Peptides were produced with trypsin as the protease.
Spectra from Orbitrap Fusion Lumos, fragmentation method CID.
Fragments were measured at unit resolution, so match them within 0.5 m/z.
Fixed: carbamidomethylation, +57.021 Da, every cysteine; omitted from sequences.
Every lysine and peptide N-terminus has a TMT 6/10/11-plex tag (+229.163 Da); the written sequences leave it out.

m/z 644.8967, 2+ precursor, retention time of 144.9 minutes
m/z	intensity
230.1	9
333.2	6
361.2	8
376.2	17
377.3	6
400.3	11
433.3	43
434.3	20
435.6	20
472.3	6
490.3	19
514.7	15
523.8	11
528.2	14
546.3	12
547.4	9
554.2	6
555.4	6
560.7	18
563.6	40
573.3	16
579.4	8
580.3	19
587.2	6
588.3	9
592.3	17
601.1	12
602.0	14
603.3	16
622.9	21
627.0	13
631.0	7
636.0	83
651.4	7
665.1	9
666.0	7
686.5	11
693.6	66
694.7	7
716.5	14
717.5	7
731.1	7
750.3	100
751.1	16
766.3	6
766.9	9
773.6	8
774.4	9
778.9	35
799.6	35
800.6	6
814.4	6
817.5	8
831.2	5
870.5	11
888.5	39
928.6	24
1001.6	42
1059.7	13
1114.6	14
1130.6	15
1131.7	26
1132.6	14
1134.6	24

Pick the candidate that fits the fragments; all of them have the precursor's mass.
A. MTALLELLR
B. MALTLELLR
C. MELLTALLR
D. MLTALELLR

Final answer: C, MELLTALLR. Matched fragment ions of the b and y series: 5 for A, 5 for B, 14 for C and 5 for D.

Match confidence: secure
Peak labels:
573.3: y_5+
686.5: y_6+
799.6: y_7+
400.3: y_7++
928.6: y_8+
361.2: b_1+
490.3: b_2+
603.3: b_3+
716.5: b_4+
817.5: b_5+
888.5: b_6+
1001.6: b_7+
1114.6: b_8+
870.5: b_6-H2O+
333.2: a_1+
636.0: p-H2O++
717.5: b_4+ isotope
800.6: y_7+ isotope